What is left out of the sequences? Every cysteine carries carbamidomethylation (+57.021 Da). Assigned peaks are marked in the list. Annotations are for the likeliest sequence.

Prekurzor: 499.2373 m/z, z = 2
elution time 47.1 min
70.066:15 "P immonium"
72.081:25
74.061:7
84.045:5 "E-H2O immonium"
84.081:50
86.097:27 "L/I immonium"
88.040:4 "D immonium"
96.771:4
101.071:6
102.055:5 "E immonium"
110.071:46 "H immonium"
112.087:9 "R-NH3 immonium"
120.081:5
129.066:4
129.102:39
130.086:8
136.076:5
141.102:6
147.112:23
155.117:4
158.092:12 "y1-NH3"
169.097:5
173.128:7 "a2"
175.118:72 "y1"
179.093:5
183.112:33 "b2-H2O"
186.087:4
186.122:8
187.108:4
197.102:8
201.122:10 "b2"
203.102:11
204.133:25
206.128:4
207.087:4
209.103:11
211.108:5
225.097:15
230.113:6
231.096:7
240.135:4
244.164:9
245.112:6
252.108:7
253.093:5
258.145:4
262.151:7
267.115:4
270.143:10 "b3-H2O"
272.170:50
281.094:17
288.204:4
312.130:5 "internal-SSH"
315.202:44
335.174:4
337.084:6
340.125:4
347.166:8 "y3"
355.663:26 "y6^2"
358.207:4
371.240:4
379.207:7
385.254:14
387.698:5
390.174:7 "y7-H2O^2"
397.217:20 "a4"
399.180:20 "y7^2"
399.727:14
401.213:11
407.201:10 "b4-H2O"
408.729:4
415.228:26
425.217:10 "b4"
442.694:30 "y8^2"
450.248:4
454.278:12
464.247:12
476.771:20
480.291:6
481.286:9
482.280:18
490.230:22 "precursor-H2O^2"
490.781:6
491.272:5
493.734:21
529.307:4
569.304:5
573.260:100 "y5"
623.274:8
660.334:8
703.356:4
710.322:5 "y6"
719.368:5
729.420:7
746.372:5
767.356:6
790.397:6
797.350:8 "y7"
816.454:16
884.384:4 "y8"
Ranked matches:
1. LSSHPEGDR, 99%
PTMs: none; Elemental formula: C40H64N14O16; Mass error: -2.4 ppm; Backbone bonds with an ion: 6 of 8; Precursor neutral mass: 996.460 Da; Order not shown by the fragments: P5-E6, G7-D8

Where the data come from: The sample: organism: Synechococcus; treatment: cyanophage infection. The protease used was trypsin. The measurements used Q Exactive as the mass spectrometer and HCD for fragmentation.